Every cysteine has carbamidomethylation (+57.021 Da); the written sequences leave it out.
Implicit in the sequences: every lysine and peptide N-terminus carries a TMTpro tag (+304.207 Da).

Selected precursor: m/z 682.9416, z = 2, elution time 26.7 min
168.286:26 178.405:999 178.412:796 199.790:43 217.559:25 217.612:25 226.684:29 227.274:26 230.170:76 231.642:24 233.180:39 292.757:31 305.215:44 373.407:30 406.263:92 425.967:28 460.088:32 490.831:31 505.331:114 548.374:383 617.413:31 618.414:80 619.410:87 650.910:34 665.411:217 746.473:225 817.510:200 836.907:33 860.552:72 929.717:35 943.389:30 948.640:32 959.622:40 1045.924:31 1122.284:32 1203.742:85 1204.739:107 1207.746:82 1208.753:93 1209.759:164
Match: TVLQAPK
Confidence: almost certain
Chemical formula: C50[13C]14H111N11[15N]4O16; Calculated monoisotopic mass: 1363.8684 Da; Error: +0.2 ppm; Matched intensity: 29%; Bonds covered: 5 of 6; Source protein: Epithelial splicing regulatory protein 2 (ESRP2, Q9H6T0); Residues: 716-722; Measured neutral mass: 1363.869 Da
Matched peaks: 305.215 -> tag ion, 406.263 -> b(1), 505.331 -> b(2), 548.374 -> y(2), 618.414 -> b(3), 619.410 -> y(3), 746.473 -> b(4), 817.510 -> b(5), 860.552 -> y(5), 959.622 -> y(6)

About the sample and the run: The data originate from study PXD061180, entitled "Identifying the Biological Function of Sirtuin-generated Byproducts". The origin of the sample is Homo sapiens. Proteolysis was carried out with trypsin. These are HCD spectra acquired on Orbitrap Fusion Lumos.